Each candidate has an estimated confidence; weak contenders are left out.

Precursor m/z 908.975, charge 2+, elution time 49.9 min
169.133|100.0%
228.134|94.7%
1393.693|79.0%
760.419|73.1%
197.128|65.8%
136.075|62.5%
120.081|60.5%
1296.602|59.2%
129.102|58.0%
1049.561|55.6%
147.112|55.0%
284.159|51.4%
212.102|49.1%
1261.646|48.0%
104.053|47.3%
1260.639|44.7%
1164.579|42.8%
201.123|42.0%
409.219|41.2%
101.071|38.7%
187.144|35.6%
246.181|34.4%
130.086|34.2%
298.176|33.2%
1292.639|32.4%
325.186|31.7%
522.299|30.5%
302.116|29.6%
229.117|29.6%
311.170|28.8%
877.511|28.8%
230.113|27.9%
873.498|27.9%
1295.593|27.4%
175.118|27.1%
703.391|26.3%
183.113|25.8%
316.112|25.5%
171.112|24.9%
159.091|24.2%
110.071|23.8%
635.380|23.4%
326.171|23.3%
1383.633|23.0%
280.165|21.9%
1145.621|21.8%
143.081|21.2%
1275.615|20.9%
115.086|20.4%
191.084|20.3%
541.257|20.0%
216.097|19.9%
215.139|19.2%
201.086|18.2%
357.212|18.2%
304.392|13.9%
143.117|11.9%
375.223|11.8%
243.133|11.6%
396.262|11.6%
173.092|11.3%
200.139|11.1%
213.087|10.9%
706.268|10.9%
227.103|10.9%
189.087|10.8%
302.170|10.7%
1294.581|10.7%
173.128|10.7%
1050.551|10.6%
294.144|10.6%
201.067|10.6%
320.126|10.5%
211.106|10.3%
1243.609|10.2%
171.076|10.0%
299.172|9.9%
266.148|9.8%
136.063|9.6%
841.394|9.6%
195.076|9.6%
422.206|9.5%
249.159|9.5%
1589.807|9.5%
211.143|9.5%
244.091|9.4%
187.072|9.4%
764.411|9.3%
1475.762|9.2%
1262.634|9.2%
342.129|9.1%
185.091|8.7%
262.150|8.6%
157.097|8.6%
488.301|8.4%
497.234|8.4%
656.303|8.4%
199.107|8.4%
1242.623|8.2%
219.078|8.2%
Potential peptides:
1) LNPVTQDGDLELIFSR | 99%
Molecular formula: C80H129N21O27
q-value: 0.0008
Measured neutral mass: 1815.935 Da
Marked peaks: 175.118: y1+ +R, 262.150: y2+ +S, 409.219: y3+ +F, 522.299: y4+ +I, 635.380: y5+ +L, 877.511: y7+ +LE, 1049.561: y9+ +GD, 1164.579: y10+ +D, 1292.639: y11+ +Q, 1393.693: y12+ +T, 1589.807: y14+ +PV, 228.134: b2+ +LN, 325.186: b3+ +P, 1275.615: y11-NH3+, 211.106: b2-NH3+, 200.139: a2+, 280.165: int PVT-H2O, 298.176: int PVT, 311.170: int NPV, 541.257: int PVTQD, 101.071: imm. Q, 120.081: imm. F

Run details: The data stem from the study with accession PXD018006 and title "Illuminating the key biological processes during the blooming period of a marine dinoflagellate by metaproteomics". Source organism: Prorocentrum donghaiense. Sample conditions: material: cells (field phytoplankton); setting: coastal sea, dinoflagellate bloom area; extract: tryptic peptides, high-pH reversed-phase fraction. Digestion enzyme: trypsin. Spectra from Q Exactive HF, fragmentation method HCD.